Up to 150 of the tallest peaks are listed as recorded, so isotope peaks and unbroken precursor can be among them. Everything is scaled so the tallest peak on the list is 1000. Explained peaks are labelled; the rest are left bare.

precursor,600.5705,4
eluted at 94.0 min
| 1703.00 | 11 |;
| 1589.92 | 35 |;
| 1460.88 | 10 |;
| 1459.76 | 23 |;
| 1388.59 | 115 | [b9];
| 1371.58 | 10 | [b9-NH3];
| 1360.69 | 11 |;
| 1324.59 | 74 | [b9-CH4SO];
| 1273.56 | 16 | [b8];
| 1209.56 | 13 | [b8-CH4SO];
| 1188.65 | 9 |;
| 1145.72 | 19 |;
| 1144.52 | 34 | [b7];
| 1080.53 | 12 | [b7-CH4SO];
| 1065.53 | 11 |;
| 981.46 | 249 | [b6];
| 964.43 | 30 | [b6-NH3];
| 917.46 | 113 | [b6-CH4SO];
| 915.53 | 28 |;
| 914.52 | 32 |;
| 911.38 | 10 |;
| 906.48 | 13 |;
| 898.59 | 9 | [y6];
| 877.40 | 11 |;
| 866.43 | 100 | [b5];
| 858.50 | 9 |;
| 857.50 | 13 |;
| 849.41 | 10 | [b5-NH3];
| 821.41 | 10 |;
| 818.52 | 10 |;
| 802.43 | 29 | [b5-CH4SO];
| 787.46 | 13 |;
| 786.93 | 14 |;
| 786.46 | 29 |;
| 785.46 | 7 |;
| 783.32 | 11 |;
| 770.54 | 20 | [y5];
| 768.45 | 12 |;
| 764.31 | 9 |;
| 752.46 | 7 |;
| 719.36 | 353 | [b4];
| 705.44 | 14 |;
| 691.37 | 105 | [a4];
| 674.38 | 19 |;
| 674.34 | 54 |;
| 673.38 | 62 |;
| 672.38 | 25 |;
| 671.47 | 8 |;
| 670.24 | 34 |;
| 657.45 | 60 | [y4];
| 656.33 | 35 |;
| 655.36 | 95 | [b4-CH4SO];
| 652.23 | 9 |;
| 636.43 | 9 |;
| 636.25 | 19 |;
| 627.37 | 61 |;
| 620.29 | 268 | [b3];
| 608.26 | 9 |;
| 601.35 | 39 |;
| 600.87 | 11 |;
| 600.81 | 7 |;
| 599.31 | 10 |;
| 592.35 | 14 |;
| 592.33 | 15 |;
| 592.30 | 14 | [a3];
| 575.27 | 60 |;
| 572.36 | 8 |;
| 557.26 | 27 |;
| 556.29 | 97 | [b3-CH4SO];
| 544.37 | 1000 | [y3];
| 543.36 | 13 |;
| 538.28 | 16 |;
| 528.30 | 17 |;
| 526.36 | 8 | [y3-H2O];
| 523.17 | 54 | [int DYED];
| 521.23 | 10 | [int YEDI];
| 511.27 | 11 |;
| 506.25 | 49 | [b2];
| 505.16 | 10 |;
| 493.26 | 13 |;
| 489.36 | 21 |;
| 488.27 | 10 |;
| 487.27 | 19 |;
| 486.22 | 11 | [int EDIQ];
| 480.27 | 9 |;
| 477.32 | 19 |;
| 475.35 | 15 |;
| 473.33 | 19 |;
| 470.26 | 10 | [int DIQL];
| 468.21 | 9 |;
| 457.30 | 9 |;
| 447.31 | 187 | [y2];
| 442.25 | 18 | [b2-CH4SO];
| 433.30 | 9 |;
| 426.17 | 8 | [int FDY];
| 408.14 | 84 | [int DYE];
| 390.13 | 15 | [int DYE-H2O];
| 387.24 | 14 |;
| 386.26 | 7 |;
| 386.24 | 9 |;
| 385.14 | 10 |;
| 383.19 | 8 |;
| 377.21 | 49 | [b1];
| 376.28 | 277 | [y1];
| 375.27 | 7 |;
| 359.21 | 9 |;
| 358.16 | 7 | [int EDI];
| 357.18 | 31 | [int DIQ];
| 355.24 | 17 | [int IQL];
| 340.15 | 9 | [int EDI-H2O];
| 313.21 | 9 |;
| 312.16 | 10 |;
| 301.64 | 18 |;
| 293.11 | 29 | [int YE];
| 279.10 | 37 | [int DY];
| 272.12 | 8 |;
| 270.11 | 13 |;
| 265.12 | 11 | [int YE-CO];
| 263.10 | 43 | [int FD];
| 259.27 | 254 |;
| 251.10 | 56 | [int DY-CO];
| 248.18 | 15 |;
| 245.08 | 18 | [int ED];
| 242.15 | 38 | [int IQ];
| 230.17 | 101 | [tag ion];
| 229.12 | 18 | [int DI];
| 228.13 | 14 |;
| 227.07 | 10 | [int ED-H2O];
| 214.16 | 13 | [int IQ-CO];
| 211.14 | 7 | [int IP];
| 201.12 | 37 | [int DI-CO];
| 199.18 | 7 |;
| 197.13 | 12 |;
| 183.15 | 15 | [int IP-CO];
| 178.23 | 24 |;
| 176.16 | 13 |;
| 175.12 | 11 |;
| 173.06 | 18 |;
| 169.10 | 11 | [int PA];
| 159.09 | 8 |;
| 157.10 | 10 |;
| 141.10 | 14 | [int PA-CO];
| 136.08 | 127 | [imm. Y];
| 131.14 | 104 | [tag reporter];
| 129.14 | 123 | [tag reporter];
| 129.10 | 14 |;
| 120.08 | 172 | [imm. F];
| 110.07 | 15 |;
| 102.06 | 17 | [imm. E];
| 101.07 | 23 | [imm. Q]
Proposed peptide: (tmt)-M(ox)ENVFDYEDIQLIPAK(tmt) (very high, 99%)
Mods: a TMT 6/10/11-plex tag on the N-terminus, oxidation on M1 and a TMT 6/10/11-plex tag on K16
Monoisotopic mass: 2398.2496 Da
Cleavages seen: 15 of 15
Source protein: GMP reductase (guaC, O05269)
Position in protein: 1-16
Residues whose order the peaks leave open: none

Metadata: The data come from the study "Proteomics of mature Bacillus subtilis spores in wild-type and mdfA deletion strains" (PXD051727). The biological source of the sample is Bacillus subtilis PY79. Sample details: strain: PY79; material: mature spores; extract: high pH reversed-phase peptide fraction; fraction: 3. Digestion of the proteins employed trypsin. Data acquired on Orbitrap Fusion.